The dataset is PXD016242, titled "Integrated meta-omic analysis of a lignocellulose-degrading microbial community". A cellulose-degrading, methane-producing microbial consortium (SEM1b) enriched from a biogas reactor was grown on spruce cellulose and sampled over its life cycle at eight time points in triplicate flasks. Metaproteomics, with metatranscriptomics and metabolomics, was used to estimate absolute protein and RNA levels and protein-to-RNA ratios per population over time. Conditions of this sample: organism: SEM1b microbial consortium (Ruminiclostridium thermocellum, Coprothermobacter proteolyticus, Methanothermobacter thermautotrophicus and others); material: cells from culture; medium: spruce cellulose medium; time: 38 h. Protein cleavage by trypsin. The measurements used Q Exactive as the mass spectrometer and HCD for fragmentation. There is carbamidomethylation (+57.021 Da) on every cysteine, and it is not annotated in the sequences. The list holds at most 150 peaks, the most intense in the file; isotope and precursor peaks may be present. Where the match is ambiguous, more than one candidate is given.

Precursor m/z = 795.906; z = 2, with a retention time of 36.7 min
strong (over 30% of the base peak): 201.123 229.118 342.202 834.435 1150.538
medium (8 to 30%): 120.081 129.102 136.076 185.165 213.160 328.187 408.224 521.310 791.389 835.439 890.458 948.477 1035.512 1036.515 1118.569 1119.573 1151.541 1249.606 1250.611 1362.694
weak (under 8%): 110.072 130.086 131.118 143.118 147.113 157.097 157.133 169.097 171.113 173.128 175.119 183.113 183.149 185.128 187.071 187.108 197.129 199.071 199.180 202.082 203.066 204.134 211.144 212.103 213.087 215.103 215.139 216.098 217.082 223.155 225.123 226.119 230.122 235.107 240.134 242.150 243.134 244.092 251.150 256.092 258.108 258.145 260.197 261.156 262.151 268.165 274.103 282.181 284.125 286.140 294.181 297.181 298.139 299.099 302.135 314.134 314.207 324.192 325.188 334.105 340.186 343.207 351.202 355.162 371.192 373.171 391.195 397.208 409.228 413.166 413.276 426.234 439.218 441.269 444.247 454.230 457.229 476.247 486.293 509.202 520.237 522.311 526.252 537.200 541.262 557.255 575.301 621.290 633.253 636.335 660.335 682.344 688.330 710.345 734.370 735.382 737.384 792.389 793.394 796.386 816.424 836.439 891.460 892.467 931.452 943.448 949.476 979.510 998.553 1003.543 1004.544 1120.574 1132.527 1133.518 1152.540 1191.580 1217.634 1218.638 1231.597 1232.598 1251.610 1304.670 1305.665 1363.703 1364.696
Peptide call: VELVDSNPTDLGGFK, probability 99%
Modifications: none
Elemental formula: C70H111N17O25
Calculated mass: 1589.7937 Da
Share of listed intensity explained: 69%
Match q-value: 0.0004
Neutral mass: 1589.797 Da
Residues the ladder does not order: V1-E2
Matched peaks:
mz,ion
147.113,y1
294.181,y2
351.202,y3
408.224,y4
521.310,y5
636.335,y6
737.384,y7
834.435,y8
948.477,y9
1035.512,y10
1150.538,y11
1249.606,y12
1362.694,y13
229.118,b2
342.202,b3
441.269,b4
129.102,y1-H2O
130.086,y1-NH3
391.195,y4-NH3
816.424,y8-H2O
931.452,y9-NH3
1132.527,y11-H2O
1133.518,y11-NH3
1231.597,y12-H2O
324.192,b3-H2O
201.123,a2
314.207,a3
413.276,a4
143.118,int(LG-CO)
171.113,int(LG)
185.165,int(LV-CO)
187.108,int(VD-CO)
199.071,int(TD-H2O)
202.082,int(SN)
203.066,int(DS)
212.103,int(NP)
213.160,int(LV)
215.103,int(VD)
215.139,int(EL-CO)
217.082,int(TD)
225.123,int(EL-H2O)
243.134,int(EL)
284.125,int(VDS-H2O)
286.140,int(DLG)
302.135,int(VDS)
314.134,int(PTD)
328.187,int(LVD)
457.229,int(ELVD)
541.262,int(PTDLGG)
120.081,imm. F
230.122,b2 isotope
343.207,b3 isotope
409.228,y4 isotope
522.311,y5 isotope
835.439,y8 isotope
836.439,y8 2nd isotope
949.476,y9 isotope
1036.515,y10 isotope
1151.541,y11 isotope
1152.540,y11 2nd isotope
1232.598,y12-H2O isotope
1250.611,y12 isotope
1251.610,y12 2nd isotope
1363.703,y13 isotope
1364.696,y13 2nd isotope